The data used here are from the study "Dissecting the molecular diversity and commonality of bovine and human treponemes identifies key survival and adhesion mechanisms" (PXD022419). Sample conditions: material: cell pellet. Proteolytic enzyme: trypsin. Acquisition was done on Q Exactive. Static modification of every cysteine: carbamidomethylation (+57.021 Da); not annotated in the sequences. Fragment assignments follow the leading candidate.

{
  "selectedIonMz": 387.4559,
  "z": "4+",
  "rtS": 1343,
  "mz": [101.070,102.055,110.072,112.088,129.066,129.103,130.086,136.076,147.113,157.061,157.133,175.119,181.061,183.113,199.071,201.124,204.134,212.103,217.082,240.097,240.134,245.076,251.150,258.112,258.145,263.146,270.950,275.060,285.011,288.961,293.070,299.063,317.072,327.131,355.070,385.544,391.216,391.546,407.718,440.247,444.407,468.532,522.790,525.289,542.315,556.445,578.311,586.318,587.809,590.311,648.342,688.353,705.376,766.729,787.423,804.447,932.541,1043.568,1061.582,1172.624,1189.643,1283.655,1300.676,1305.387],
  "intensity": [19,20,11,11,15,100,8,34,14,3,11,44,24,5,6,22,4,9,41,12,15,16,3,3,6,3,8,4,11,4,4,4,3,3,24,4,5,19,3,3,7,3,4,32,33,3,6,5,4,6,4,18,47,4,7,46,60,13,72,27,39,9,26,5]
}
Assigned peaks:
175.119 → y1
542.315 → y4
705.376 → y5
804.447 → y6
932.541 → y7
1061.582 → y8
1189.643 → y9
525.289 → y4-NH3
263.146 → y4-NH3++
688.353 → y5-NH3
787.423 → y6-NH3
1043.568 → y8-H2O
1172.624 → y9-NH3
586.318 → y9-H2O++
1300.676 → y10-H2O
201.124 → a2
212.103 → internal-PN
217.082 → internal-DE-CO
240.134 → internal-EK-H2O
245.076 → internal-DE
258.145 → internal-EK
101.070 → Q immonium
102.055 → E immonium
112.088 → R-NH3 immonium
136.076 → Y immonium
Suggested sequence: LDEQEKVYPNRR
Conf.: 0.99
Competing matches: none close
Calculated monoisotopic mass: 1545.7900 Da | Intensity explained: 64% | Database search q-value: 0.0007 | Order not shown by the fragments: L1-E3, P9-R11